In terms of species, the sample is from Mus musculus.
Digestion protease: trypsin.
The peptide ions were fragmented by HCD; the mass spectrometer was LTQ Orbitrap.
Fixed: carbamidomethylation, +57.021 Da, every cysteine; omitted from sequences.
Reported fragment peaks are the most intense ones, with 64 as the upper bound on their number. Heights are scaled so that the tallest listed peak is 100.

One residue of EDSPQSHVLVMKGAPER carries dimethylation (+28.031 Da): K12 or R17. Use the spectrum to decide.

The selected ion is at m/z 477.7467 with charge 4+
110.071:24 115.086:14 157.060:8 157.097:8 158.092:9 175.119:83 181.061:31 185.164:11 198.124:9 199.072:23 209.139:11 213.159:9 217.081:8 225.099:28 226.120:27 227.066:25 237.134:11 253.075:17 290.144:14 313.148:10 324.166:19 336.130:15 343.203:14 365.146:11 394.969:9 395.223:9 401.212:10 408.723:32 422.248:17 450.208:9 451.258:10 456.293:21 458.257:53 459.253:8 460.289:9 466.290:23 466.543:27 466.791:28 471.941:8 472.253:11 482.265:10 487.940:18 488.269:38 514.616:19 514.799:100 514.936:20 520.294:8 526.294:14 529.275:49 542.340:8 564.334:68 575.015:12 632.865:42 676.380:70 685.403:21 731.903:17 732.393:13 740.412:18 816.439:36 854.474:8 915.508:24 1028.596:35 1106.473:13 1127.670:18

The assignment to K12 agrees with y1 at 175.119, y4 at 472.253 and y5 at 529.275, while the assignment to R17 does not. The site is K12: EDSPQSHVLVMK[+28.0313]GAPER.

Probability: 0.90
Annotation: Imm-H at 110.071 | y1-17 at 158.092 | y1 at 175.119 | internal-VL-28 at 185.164 | internal-PQ-28 at 198.124 | internal-HV-28 at 209.139 | internal-VL at 213.159 | a2 at 217.081 | internal-SH at 225.099 | internal-PQ at 226.120 | b2-18 at 227.066 | internal-HV at 237.134 | internal-SHV at 324.166 | y6(2+) at 343.203 | y14(4+) at 394.969 | y14(4+) M+1 at 395.223 | y3 at 401.212 | y7(2+) at 408.723 | y11(3+) at 422.248 | internal-PQSH at 450.208 | y12(3+) at 451.258 | y8(2+) at 458.257 | y4 at 472.253 | y9(2+) at 514.799 | y14(3+) at 526.294 | y5 at 529.275 | y10(2+) at 564.334 | y11(2+) at 632.865 | y12(2+) at 676.380 | y6 at 685.403 | y13-17(2+) at 731.903 | y13(2+) at 740.412 | y7 at 816.439 | y8 at 915.508 | y9 at 1028.596 | y10 at 1127.670